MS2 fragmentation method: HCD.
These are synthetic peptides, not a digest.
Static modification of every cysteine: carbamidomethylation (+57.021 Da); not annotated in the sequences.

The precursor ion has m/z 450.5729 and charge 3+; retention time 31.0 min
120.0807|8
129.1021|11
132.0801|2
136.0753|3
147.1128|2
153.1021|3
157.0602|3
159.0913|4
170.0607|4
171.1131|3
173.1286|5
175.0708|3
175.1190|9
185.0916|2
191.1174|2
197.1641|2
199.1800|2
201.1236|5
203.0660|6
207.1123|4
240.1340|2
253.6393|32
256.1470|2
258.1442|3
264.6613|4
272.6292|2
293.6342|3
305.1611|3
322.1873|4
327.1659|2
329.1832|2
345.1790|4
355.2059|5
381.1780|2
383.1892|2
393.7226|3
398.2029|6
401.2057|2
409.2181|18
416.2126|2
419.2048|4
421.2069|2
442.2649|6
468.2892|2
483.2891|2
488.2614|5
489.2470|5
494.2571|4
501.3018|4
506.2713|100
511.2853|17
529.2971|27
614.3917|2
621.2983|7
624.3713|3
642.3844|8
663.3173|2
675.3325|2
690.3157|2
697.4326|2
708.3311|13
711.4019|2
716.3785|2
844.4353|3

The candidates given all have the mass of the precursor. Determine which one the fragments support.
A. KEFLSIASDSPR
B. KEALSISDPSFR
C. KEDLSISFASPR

B fits best. b and y ions with a match: 2 for A, 13 for B and 2 for C.

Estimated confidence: 0.99
Identified fragments:
175.1190 → y1
322.1873 → y2
409.2181 → y3
506.2713 → y4
253.6393 → y4 2+
621.2983 → y5
708.3311 → y6
258.1442 → b2
329.1832 → b3
442.2649 → b4
529.2971 → b5
642.3844 → b6
844.4353 → b8
305.1611 → y2-NH3
488.2614 → y4-H2O
489.2470 → y4-NH3
690.3157 → y6-H2O
240.1340 → b2-H2O
511.2853 → b5-H2O
256.1470 → b5-H2O 2+
624.3713 → b6-H2O
711.4019 → b7-H2O
501.3018 → a5
173.1286 → int(LS-CO)
175.0708 → int(SD-CO)
185.0916 → int(PS)
201.1236 → int(LS)
203.0660 → int(SD)
401.2057 → int(EALS)
120.0807 → immonium F